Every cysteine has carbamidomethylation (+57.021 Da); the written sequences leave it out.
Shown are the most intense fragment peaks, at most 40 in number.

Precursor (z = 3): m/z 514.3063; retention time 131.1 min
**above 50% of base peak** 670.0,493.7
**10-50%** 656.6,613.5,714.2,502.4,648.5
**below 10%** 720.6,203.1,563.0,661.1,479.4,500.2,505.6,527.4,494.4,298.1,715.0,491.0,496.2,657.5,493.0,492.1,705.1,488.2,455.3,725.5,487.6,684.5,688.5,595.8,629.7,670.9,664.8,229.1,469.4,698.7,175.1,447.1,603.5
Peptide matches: {"TTLTAAITTVLHK(+43.01)K": 0.65, "TTLTAAITTVLHKK(+43.01)": 0.15, "something unlisted": 0.20}
Protein match: Elongation factor Tu (tuf, P33166); Location: 26-39; Neutral mass: 1539.897 Da
Fragment annotation for the first candidate: 670.0 [y12²⁺]; 613.5 [y11²⁺]; 720.6 [y13²⁺]; 203.1 [b2]; 563.0 [y10²⁺]; 527.4 [y9²⁺]; 298.1 [b3-H2O]; 488.2 [b5]; 455.3 [y3]; 175.1 [a2]

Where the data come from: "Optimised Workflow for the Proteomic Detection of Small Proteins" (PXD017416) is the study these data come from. The sample was obtained from Bacillus subtilis subsp. subtilis str. 168. The sample: strain: 168 trp+; material: cells; extract: Lys-C digest; method: LTQ Orbitrap Elite, CID. Peptide fragmentation: CID. The fragment scans are low resolution (about ±0.5 m/z).